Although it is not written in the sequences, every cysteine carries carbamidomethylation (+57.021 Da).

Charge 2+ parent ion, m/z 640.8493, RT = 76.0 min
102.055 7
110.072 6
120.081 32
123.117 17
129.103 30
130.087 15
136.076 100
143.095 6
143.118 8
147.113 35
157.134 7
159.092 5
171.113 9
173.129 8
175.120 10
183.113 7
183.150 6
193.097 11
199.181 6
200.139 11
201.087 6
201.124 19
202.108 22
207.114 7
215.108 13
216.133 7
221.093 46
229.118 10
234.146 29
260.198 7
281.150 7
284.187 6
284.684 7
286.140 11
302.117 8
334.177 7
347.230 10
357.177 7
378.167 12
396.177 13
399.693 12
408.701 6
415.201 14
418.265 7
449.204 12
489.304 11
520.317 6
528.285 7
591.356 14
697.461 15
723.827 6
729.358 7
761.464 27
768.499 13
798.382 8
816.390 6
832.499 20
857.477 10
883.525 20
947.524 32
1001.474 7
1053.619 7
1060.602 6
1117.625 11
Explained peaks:
* 147.11 = y1
* 260.20 = y2
* 520.32 = y4
* 591.36 = y5
* 761.46 = y7
* 832.50 = y8
* 947.52 = y9
* 1060.60 = y10
* 1117.63 = y11
* 221.09 = b2
* 334.18 = b3
* 449.20 = b4
* 129.10 = y1-H2O
* 130.09 = y1-NH3
* 697.46 = y7-CH4SO
* 768.50 = y8-CH4SO
* 883.53 = y9-CH4SO
* 193.10 = a2
* 143.12 = int GL-CO
* 171.11 = int GL
* 201.12 = int LD-CO
* 229.12 = int LD
* 286.14 = int GLD
* 357.18 = int GLDA
* 136.08 = Y immonium
Rank 1: YGLDAGLAM[+15.9949]IIK
Posterior probability: 0.99
Calculated monoisotopic mass: 1279.6846 Da
Precursor mass error: -0.4 ppm
Share of listed intensity explained: 56%
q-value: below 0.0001
Taxon: Ectocarpus siliculosus
Neutral mass: 1279.684 Da

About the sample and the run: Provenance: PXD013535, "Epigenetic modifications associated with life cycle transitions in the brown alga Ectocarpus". Sample source (organism): Ectocarpus siliculosus. Sample conditions: strain: Ec32; material: histones from isolated nuclei; extract: acid-extracted histones, SDS-PAGE gel band, protease digest. The protease used was trypsin. Instrument: Q Exactive HF-X; fragmentation: HCD.